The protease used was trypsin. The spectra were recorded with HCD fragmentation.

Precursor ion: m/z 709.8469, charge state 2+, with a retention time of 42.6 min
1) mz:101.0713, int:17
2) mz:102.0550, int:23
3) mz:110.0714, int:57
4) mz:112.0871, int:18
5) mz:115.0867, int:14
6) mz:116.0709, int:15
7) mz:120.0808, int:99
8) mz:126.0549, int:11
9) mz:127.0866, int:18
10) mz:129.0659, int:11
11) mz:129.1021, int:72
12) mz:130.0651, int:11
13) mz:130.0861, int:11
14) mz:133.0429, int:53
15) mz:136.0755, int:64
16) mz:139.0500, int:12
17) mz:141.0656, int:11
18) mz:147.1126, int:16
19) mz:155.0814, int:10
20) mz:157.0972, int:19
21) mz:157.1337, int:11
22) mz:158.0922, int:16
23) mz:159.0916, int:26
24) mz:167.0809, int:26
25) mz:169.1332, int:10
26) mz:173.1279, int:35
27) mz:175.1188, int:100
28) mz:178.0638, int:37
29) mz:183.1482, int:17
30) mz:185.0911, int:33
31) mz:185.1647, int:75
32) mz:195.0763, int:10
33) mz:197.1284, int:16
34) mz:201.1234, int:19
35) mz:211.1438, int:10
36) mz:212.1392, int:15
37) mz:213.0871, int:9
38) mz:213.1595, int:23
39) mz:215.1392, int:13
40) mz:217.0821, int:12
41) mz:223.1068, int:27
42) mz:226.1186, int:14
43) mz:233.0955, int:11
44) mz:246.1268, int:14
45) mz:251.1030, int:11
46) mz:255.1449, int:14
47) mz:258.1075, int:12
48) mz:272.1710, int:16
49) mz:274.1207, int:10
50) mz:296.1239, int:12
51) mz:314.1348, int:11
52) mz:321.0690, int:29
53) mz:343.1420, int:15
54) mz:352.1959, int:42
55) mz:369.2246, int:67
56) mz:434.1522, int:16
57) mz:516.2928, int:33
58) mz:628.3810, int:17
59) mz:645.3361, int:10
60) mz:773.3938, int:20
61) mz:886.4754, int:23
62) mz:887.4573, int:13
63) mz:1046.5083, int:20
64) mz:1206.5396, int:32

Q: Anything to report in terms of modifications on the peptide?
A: Yes. On the peptide: carbamidomethylation on C3 and carbamidomethylation on C4.

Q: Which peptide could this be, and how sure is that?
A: VIC[+57.0215]C[+57.0215]LQEFPPR
Certainty: confident
Lower-ranked matches: none

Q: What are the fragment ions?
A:
y1+: 175.1188
y2+: 272.1710
y3+: 369.2246
y4+: 516.2928
y5+: 645.3361
y6+: 773.3938
y7+: 886.4754
y8+: 1046.5083
y9+: 1206.5396
b2+: 213.1595
y1-NH3+: 158.0922
y2-NH3+: 255.1449
y3-NH3+: 352.1959
a2+: 185.1647
internal-IC[+57.0215]C[+57.0215]: 434.1522
imm Q: 101.0713
imm E: 102.0550
imm R-NH3: 112.0871
imm F: 120.0808
imm C(cam): 133.0429